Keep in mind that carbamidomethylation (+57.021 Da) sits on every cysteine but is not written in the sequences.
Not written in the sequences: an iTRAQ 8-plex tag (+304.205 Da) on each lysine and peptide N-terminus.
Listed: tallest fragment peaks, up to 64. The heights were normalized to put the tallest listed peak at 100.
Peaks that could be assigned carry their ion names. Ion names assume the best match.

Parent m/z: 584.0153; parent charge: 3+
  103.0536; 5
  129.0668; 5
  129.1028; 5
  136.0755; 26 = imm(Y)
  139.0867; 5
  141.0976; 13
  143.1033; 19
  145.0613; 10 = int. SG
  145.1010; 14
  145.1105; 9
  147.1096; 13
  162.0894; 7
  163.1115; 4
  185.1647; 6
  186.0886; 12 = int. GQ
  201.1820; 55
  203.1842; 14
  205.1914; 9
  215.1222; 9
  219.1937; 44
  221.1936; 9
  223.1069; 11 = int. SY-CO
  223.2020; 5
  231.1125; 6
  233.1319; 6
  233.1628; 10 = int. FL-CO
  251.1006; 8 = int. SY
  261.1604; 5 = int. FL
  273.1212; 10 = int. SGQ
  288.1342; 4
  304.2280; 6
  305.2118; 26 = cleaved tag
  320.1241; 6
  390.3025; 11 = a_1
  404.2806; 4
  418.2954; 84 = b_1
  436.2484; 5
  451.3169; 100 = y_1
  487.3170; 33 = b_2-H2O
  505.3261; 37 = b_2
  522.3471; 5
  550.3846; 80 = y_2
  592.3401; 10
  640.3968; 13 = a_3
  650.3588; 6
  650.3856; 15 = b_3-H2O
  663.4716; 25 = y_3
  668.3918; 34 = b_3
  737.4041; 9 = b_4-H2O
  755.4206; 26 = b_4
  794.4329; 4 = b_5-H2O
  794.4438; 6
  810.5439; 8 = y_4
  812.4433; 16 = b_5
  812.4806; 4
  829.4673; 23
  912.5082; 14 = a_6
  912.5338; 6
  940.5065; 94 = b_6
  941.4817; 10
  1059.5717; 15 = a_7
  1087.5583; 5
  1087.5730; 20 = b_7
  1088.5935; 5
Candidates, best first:
* ISYSGQFLVK: 0.99
Calculated mass: 1749.0286 Da; Explained intensity: 67%; Precursor neutral mass: 1749.024 Da

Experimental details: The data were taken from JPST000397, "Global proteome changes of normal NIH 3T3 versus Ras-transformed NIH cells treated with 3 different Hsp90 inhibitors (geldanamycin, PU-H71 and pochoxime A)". Origin (species): Mus musculus. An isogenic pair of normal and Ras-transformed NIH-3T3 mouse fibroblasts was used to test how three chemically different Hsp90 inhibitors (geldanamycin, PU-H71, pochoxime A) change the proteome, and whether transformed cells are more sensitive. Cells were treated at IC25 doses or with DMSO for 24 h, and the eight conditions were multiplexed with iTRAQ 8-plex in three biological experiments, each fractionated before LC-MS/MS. Recorded for this sample: material: cultured fibroblast cells; time: 24 h treatment; medium: DMEM with 10% fetal bovine serum; mixed in run: normal NIH-3T3 and Ras-transformed NIH-3T3 cells treated with vehicle (DMSO), geldanamycin, PU-H71 or pochoxime A. Protein cleavage by trypsin. Acquisition instrument: TripleTOF 5600.